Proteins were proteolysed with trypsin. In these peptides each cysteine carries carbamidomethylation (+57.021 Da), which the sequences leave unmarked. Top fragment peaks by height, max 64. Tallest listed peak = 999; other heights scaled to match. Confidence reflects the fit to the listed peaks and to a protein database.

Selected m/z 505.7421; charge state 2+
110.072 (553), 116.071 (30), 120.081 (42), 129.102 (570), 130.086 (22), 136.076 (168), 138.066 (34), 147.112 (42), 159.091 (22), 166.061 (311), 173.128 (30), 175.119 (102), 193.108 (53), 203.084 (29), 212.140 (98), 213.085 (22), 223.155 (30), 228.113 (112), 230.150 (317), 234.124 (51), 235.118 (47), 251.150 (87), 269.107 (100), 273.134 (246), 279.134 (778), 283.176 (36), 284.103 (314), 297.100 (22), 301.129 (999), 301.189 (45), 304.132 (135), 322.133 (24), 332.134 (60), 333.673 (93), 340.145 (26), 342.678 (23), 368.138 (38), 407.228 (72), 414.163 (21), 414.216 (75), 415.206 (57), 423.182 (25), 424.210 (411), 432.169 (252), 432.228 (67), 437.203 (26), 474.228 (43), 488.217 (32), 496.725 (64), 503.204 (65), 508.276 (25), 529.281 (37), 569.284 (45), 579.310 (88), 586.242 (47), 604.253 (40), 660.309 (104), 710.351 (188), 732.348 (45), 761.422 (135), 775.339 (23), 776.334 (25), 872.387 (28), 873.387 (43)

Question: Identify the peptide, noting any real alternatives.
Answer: YHMATKPY [firm, 99%]

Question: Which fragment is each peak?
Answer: imm H at 110.072, imm Y at 136.076, int. MA at 203.084, int. TK-H2O at 212.140, int. TK at 230.150, int. HM at 269.107, a2 at 273.134, y2 at 279.134, b2 at 301.129, int. MAT at 304.132, int. HMA at 340.145, y3 at 407.228, b3-H2O at 414.163, b7^2 at 415.206, y7^2 at 424.210, b3 at 432.169, int. MATK at 432.228, b4 at 503.204, y4 at 508.276, y5 at 579.310, b5-H2O at 586.242, b5 at 604.253, y6 at 710.351, b6 at 732.348

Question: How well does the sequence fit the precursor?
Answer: Error in ppm: +0.5 (calculated m/z 505.7418).